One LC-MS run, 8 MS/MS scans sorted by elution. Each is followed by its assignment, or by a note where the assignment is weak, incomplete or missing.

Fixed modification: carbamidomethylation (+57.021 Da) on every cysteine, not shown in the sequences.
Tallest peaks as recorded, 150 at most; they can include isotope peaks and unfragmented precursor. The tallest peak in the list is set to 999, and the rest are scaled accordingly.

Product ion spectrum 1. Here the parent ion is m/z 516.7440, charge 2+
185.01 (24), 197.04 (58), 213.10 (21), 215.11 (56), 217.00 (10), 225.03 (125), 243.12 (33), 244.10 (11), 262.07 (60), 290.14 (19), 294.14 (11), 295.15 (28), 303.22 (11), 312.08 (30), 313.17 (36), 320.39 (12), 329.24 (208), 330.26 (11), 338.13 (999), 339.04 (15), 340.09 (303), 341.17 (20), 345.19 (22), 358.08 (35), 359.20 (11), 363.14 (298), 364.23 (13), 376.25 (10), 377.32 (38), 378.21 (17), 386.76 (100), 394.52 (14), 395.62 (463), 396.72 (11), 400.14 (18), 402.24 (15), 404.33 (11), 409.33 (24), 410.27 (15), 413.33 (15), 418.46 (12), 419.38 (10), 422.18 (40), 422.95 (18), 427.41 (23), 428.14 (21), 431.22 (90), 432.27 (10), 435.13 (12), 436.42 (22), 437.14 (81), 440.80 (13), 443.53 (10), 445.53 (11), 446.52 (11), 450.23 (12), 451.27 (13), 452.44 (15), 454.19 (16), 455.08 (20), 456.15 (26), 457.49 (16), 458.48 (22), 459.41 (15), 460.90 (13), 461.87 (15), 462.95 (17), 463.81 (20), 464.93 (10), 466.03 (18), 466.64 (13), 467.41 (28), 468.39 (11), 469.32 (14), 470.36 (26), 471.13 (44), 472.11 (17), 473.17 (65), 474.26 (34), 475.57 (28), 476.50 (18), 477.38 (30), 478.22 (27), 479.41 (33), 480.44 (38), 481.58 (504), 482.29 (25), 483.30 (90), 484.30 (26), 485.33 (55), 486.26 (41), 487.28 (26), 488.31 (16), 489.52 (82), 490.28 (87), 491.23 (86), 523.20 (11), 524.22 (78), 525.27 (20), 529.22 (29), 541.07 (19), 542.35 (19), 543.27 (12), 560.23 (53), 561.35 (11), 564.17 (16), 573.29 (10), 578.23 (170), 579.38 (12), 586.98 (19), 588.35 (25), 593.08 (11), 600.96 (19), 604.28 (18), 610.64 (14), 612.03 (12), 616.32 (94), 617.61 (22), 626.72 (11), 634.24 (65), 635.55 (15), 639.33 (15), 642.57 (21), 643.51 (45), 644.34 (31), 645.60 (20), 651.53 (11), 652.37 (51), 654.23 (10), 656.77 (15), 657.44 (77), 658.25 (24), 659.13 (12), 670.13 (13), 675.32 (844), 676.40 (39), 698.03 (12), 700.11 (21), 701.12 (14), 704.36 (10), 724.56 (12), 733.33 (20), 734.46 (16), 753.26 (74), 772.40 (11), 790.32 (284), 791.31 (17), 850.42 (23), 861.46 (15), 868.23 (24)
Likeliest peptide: ELDPSQTDK
Estimated confidence: very high
Ions assigned: 262.07 -> y2+, 363.14 -> y3+, 491.23 -> y4+, 578.23 -> y5+, 675.32 -> y6+, 338.13 -> y6++, 790.32 -> y7+, 395.62 -> y7++, 243.12 -> b2+, 358.08 -> b3+, 455.08 -> b4+, 345.19 -> y3-H2O+, 473.17 -> y4-H2O+, 560.23 -> y5-H2O+, 329.24 -> y6-H2O++, 386.76 -> y7-H2O++, 225.03 -> b2-H2O+, 340.09 -> b3-H2O+, 437.14 -> b4-H2O+, 524.22 -> b5-H2O+, 753.26 -> b7-H2O+, 868.23 -> b8-H2O+, 215.11 -> a2+, 359.20 -> b3+ isotope, 364.23 -> y3+ isotope, 525.27 -> b5-H2O+ isotope, 561.35 -> y5-H2O+ isotope, 579.38 -> y5+ isotope, 676.40 -> y6+ isotope, 791.31 -> y7+ isotope

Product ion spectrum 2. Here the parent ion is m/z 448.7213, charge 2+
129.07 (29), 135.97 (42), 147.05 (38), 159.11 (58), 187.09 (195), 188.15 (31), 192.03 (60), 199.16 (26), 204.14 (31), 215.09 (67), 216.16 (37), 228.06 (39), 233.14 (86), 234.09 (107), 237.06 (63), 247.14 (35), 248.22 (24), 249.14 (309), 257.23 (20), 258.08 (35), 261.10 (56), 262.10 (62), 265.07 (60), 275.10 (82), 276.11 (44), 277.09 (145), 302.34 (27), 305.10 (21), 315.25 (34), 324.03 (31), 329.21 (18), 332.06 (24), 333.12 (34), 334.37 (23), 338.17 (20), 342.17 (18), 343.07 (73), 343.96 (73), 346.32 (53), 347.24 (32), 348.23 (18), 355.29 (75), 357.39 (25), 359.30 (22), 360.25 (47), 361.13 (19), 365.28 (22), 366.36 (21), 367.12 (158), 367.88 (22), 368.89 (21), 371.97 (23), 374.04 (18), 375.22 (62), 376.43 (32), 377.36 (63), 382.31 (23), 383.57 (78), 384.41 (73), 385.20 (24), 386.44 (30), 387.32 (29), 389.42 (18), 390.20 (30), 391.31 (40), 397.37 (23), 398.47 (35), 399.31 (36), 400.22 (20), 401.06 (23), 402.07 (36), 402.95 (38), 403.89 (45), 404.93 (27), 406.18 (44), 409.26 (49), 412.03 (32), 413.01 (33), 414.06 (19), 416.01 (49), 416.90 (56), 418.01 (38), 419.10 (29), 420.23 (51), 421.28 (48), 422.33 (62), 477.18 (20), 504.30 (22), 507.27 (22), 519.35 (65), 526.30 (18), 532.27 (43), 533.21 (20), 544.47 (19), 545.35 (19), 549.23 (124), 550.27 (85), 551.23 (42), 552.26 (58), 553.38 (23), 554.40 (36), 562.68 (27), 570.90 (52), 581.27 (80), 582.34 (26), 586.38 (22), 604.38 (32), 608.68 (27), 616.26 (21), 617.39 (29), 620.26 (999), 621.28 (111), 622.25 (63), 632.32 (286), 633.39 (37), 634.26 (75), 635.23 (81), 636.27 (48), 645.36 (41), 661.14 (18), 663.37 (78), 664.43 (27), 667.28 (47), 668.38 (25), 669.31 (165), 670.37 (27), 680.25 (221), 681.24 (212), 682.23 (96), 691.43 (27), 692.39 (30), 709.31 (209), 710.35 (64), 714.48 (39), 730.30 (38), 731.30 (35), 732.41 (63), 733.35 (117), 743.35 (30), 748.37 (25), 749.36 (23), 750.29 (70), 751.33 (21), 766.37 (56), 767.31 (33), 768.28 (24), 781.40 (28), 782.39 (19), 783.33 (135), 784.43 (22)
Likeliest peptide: unassigned

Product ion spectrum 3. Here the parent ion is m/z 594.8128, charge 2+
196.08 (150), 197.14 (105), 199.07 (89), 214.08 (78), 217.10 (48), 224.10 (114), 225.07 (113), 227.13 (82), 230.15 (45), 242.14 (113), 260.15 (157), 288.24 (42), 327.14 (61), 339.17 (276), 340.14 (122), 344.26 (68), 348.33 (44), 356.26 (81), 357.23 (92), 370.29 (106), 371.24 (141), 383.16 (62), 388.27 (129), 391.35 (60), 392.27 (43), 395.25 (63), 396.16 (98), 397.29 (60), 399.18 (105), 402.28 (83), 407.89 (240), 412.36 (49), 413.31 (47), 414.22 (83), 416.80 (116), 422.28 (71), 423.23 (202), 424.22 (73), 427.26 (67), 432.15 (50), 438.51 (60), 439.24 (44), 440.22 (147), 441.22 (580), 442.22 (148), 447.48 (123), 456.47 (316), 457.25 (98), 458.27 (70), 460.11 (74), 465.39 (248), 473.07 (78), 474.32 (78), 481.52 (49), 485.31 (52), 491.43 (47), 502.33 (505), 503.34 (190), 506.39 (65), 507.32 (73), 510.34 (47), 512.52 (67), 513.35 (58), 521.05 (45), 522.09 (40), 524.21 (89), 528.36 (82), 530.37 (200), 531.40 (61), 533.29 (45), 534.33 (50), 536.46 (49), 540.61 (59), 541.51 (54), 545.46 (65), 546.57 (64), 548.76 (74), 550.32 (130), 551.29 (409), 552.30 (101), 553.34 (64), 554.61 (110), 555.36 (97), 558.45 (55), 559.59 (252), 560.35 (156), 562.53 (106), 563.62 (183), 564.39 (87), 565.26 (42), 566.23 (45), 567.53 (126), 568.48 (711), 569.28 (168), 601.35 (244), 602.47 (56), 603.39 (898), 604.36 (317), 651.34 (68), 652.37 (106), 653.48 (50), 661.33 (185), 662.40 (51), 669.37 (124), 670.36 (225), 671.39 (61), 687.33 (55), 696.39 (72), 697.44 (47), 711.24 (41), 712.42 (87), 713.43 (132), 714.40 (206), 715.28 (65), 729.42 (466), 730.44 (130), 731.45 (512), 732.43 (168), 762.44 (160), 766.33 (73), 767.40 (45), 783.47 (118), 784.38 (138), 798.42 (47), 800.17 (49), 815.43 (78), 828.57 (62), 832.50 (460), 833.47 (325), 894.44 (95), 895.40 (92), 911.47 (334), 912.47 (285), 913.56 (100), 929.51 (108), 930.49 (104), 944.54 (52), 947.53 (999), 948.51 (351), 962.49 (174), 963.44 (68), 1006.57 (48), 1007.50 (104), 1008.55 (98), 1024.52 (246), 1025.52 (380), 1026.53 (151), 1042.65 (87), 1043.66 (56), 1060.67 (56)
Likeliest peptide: QLDTQTNQIK
Estimated confidence: very high
Ions assigned: 260.15 -> y2+, 388.27 -> y3+, 502.33 -> y4+, 603.39 -> y5+, 731.45 -> y6+, 832.50 -> y7+, 416.80 -> y7++, 947.53 -> y8+, 1060.67 -> y9+, 242.14 -> b2+, 357.23 -> b3+, 458.27 -> b4+, 687.33 -> b6+, 929.51 -> b8+, 1042.65 -> b9+, 370.29 -> y3-H2O+, 371.24 -> y3-NH3+, 485.31 -> y4-NH3+, 713.43 -> y6-H2O+, 714.40 -> y6-NH3+, 815.43 -> y7-NH3+, 224.10 -> b2-H2O+, 339.17 -> b3-H2O+, 440.22 -> b4-H2O+, 441.22 -> b4-NH3+, 669.37 -> b6-H2O+, 670.36 -> b6-NH3+, 784.38 -> b7-NH3+, 911.47 -> b8-H2O+, 1024.52 -> b9-H2O+, 1025.52 -> b9-NH3+, 442.22 -> b4-NH3+ isotope, 503.34 -> y4+ isotope, 604.36 -> y5+ isotope, 671.39 -> b6-NH3+ isotope, 715.28 -> y6-NH3+ isotope, 732.43 -> y6+ isotope, 948.51 -> y8+ isotope, 1026.53 -> b9-NH3+ isotope

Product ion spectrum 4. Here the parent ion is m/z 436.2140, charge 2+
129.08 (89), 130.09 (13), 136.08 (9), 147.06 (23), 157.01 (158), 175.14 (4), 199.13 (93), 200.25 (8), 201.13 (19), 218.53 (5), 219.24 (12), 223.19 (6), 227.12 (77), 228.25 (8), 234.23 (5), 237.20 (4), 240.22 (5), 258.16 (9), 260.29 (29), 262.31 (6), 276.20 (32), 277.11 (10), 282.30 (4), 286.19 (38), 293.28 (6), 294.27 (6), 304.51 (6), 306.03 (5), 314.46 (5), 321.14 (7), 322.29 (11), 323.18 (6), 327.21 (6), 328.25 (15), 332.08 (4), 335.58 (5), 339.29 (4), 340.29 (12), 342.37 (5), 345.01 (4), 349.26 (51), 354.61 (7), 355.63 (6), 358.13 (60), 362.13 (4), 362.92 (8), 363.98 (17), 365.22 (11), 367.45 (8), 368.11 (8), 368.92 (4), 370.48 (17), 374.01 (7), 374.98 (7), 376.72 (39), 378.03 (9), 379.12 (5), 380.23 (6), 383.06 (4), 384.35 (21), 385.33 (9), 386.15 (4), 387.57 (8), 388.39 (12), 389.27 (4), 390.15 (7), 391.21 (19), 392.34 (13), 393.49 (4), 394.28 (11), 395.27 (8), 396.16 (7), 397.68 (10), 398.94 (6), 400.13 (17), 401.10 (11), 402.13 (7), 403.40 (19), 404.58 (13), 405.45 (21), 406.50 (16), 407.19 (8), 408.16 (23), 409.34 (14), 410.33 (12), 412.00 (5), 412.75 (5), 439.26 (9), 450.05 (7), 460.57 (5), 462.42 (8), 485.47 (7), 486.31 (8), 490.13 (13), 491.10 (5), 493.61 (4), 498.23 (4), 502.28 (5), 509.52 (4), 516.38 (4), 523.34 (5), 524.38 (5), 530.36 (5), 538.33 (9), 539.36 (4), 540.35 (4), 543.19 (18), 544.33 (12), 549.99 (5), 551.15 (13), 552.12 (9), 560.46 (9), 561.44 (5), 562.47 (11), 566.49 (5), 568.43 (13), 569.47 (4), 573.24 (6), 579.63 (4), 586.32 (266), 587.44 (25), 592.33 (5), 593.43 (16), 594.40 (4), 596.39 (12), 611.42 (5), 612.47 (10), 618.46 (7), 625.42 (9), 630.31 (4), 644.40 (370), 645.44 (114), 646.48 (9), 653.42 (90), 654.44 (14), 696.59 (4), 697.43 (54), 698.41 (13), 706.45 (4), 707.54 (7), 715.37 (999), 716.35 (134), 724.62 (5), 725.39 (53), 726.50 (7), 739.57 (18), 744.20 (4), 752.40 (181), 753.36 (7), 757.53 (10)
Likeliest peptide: GVEFYEK
Estimated confidence: moderate
Ions assigned: 147.06 -> y1+, 276.20 -> y2+, 586.32 -> y4+, 715.37 -> y5+, 358.13 -> y5++, 157.01 -> b2+, 286.19 -> b3+, 725.39 -> b6+, 349.26 -> y5-H2O++, 129.08 -> a2+ or y1-H2O+, 587.44 -> y4+ isotope, 716.35 -> y5+ isotope, 726.50 -> b6+ isotope

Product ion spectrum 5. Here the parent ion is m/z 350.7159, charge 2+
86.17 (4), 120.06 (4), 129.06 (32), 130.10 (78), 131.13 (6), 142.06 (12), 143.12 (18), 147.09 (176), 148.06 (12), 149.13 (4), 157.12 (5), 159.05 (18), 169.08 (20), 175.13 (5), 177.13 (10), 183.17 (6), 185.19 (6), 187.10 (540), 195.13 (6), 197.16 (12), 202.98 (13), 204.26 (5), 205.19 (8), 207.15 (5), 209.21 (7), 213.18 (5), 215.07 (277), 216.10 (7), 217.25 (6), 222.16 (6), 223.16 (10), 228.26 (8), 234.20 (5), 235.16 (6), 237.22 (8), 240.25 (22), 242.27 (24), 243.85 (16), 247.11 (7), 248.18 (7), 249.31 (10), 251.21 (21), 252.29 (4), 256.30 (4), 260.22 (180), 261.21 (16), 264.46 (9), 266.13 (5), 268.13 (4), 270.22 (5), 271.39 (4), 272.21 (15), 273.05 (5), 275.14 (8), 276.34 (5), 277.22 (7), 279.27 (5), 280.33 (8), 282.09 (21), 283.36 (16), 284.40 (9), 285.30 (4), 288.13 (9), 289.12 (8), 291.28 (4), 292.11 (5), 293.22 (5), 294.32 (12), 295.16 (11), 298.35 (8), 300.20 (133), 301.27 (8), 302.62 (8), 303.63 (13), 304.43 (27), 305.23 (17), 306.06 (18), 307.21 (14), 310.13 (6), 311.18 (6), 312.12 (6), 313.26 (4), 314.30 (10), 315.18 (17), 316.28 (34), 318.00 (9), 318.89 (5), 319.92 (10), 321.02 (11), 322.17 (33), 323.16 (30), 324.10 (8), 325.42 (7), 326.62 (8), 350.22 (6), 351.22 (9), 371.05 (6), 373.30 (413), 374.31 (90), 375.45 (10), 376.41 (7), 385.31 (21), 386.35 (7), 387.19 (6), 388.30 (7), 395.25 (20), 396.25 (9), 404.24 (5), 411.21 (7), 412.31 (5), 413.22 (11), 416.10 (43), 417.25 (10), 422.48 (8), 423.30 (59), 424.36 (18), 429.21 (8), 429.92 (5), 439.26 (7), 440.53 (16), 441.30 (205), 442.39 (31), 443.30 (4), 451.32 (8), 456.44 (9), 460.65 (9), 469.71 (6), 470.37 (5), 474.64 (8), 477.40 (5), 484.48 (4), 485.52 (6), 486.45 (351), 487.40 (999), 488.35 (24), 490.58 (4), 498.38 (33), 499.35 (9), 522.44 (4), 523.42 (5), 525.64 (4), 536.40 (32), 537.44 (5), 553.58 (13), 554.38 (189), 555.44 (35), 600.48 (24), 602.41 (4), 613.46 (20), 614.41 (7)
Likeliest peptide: unassigned

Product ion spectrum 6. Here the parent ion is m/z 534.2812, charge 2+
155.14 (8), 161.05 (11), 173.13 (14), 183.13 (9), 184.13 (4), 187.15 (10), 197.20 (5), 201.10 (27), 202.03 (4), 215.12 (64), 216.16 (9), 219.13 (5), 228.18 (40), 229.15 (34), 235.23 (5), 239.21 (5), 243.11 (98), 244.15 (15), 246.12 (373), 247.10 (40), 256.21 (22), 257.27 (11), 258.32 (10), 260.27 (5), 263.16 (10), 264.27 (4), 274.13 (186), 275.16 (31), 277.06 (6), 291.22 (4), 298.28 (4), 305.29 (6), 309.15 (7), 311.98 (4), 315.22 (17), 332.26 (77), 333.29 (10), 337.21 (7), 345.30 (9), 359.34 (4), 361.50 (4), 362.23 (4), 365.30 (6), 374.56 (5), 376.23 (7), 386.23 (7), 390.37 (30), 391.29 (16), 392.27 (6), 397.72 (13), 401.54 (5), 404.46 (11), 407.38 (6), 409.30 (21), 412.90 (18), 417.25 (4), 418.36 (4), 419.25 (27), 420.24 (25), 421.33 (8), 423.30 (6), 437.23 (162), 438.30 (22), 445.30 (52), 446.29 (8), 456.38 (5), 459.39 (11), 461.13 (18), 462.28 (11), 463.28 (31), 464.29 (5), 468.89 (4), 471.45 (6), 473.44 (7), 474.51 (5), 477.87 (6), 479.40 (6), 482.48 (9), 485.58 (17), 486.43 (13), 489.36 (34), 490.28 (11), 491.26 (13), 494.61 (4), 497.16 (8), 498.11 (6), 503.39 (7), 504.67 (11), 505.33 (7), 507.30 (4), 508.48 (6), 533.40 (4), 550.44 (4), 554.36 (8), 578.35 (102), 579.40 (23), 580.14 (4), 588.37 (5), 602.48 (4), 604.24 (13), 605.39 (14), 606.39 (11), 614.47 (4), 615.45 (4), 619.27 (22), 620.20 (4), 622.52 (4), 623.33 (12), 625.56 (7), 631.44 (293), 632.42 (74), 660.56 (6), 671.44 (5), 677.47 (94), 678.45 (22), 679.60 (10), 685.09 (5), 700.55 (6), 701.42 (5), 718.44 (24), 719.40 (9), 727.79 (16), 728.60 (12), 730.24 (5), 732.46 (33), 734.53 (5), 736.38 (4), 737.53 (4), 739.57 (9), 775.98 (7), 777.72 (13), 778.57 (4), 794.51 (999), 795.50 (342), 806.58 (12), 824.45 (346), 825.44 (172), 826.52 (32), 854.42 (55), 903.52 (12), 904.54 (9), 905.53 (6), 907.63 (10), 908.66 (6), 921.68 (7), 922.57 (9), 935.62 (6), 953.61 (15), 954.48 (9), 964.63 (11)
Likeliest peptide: CIYVSIGQK
Estimated confidence: high
Ions assigned: 275.16 -> y2+, 332.26 -> y3+, 445.30 -> y4+, 631.44 -> y6+, 794.51 -> y7+, 274.13 -> b2+, 437.23 -> b3+, 256.21 -> b2-H2O+, 419.25 -> b3-H2O+, 718.44 -> b6-H2O+, 246.12 -> a2+, 409.30 -> a3+, 438.30 -> b3+ isotope, 446.29 -> y4+ isotope, 632.42 -> y6+ isotope, 719.40 -> b6-H2O+ isotope, 795.50 -> y7+ isotope

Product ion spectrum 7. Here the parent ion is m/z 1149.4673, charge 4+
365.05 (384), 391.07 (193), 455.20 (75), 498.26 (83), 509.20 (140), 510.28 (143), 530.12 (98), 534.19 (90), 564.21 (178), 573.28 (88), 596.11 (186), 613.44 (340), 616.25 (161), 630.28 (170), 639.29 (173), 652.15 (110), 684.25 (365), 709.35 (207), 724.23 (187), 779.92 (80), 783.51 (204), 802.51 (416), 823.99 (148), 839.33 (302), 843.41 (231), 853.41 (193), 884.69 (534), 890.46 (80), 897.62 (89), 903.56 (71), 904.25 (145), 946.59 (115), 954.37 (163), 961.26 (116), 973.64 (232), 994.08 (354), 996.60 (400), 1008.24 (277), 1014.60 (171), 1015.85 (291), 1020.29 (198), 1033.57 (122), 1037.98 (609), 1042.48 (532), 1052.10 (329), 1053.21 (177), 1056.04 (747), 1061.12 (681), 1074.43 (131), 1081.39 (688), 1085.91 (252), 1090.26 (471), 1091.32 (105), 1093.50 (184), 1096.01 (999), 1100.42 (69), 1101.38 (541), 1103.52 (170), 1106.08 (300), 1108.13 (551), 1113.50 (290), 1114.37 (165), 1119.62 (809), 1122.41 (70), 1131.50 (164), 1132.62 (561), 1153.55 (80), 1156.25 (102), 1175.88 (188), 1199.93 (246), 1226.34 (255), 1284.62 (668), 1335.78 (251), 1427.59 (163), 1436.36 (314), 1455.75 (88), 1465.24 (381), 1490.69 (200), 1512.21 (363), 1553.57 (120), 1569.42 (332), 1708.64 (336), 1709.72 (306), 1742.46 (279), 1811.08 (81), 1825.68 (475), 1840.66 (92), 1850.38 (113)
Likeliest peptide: no confident match

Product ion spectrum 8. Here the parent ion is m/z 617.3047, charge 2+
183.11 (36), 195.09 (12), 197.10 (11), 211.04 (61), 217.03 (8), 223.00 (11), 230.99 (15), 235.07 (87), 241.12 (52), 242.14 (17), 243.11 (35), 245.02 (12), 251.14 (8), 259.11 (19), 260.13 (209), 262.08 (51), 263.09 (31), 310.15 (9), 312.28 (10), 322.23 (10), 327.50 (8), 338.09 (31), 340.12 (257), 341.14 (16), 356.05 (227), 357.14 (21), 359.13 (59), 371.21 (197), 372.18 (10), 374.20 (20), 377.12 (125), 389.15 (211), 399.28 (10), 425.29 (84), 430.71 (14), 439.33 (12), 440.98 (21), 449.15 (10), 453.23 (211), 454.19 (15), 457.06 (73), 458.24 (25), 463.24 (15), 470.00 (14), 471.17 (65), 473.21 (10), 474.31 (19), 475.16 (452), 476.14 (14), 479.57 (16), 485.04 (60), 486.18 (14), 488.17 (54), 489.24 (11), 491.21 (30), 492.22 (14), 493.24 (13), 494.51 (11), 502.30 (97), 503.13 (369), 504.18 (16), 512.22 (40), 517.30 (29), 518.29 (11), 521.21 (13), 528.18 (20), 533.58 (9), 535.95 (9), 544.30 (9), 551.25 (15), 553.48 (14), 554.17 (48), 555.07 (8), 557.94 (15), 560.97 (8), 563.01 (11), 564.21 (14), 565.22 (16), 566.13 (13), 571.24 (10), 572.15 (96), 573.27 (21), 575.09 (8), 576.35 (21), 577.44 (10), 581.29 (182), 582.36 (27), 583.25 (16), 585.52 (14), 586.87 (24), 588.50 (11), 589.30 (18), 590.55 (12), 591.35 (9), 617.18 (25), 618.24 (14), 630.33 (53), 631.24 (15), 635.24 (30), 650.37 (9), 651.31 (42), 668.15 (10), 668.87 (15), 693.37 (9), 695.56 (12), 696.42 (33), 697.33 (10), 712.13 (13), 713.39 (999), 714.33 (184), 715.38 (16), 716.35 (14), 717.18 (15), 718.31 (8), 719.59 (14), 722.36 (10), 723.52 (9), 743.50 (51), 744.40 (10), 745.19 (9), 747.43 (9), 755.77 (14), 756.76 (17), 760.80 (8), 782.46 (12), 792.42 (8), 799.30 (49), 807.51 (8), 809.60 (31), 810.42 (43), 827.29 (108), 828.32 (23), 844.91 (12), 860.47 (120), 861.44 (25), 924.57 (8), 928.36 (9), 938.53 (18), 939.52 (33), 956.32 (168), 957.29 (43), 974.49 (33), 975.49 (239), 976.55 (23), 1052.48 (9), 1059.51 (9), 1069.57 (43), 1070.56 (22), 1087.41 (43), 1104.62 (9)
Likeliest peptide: EEDFNPLELK
Estimated confidence: very high
Ions assigned: 260.13 -> y2+, 389.15 -> y3+, 502.30 -> y4+, 713.39 -> y6+, 860.47 -> y7+, 975.49 -> y8+, 635.24 -> b5+, 974.49 -> b8+, 243.11 -> y2-NH3+, 371.21 -> y3-H2O+, 581.29 -> y5-H2O+, 696.42 -> y6-NH3+, 241.12 -> b2-H2O+, 356.05 -> b3-H2O+, 503.13 -> b4-H2O+, 827.29 -> b7-H2O+, 956.32 -> b8-H2O+, 1069.57 -> b9-H2O+, 357.14 -> b3-H2O+ isotope, 504.18 -> b4-H2O+ isotope, 697.33 -> y6-NH3+ isotope, 714.33 -> y6+ isotope, 861.44 -> y7+ isotope, 976.55 -> y8+ isotope

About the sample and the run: Organisms in this study: Mesomycoplasma hyopneumoniae 232 and Mycoplasma feriruminatoris. Whole-proteome label-free shotgun comparison of a slow-growing mycoplasma (M. hyopneumoniae) and a fast-growing one (M. feriruminatoris) to study proteome features linked to growth rate. Cells of each species were grown in their own medium, lysed with urea or SDS buffer, with two biological replicates per condition and species. Conditions of this sample: strain: 232; material: cells; medium: Hayflick medium without glucose with 0.5% sodium pyruvate; time: 48 h growth. The peptides come from proteins digested with trypsin. Acquisition: CID on LTQ Orbitrap Velos. MS2 resolution: low (0.5 m/z tolerance).